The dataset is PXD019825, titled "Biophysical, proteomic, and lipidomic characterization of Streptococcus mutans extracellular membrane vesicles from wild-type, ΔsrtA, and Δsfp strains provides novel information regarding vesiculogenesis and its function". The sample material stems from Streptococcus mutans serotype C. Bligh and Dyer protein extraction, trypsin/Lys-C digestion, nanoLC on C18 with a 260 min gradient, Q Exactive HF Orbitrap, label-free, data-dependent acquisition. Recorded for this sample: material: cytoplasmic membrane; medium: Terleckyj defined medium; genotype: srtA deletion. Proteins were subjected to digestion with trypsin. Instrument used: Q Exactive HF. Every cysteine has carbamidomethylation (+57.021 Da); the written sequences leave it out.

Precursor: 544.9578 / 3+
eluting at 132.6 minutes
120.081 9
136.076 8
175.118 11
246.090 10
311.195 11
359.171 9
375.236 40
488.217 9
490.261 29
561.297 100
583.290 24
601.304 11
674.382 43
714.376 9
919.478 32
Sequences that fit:
#1 ELMNLISSAIADSLR (confident, 99%)
Modified residues: none; Calculated mass: 1631.8553 Da; Mass error: -2.3 ppm; Matched intensity: 90%; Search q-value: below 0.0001; Protein match: DNA mismatch repair protein MutL (mutL, A0AAX1K1X2); Residues: 313-327; Neutral mass: 1631.852 Da; Order not fixed by the main ion series: E1-N4, S7-A9, S13-L14
Matched peaks: 175.118 (y1), 375.236 (y3), 490.261 (y4), 561.297 (y5), 674.382 (y6), 919.478 (y9), 488.217 (b4), 601.304 (b5), 583.290 (b5-H2O), 246.090 (int(MN)), 359.171 (int(LMN))